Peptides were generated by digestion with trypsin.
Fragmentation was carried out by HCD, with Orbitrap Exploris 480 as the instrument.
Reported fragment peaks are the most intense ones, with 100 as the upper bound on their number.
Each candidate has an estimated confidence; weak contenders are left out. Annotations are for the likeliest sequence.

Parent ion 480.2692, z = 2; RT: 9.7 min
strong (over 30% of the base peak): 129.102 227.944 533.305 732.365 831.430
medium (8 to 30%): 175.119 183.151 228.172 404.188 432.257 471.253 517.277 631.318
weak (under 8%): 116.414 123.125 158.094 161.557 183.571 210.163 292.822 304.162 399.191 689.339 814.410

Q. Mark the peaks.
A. 158.094 y1-NH3; 175.119 y1; 210.163 b2-H2O; 228.172 b2; 404.188 y3; 471.253 precursor-H2O++; 517.277 y4; 631.318 y5; 732.365 y6; 814.410 y7-NH3; 831.430 y7

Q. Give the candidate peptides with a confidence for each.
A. KVTNINDR
Certainty: near certain

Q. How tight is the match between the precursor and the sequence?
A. Referenced to the computed m/z of 480.2671, the error is +4.4 ppm.